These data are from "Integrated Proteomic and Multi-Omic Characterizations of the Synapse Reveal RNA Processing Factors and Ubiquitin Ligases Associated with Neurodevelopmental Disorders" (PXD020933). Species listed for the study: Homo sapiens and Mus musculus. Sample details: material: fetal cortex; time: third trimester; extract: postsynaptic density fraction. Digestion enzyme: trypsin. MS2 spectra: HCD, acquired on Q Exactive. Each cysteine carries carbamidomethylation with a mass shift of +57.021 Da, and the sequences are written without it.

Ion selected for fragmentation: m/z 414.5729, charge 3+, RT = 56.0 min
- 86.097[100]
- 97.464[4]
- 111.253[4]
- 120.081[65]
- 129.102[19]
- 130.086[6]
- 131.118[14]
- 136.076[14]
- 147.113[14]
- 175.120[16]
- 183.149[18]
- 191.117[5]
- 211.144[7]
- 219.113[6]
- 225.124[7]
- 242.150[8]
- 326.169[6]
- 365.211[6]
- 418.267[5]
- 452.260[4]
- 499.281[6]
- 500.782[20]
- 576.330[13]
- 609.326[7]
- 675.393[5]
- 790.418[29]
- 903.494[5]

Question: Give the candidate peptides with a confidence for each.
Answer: IQPLDVCIKR
Estimated confidence: 99%

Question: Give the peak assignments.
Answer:
- 175.120: y1 +R
- 576.330: y4 +CIK
- 675.393: y5 +V
- 790.418: y6 +D
- 903.494: y7 +L
- 452.260: y7²⁺
- 500.782: y8²⁺ +P
- 242.150: b2 +IQ
- 225.124: b2-NH3
- 183.149: internal PL-CO
- 211.144: internal PL
- 326.169: internal PLD
- 86.097: immonium L/I

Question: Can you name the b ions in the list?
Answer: b2.

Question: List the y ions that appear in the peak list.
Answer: y1, y4, y5, y6, y7 and y8.

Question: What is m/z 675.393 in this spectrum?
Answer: At m/z 675.393: y5, corresponding to the last 5 residues (VCIKR), charge 1+.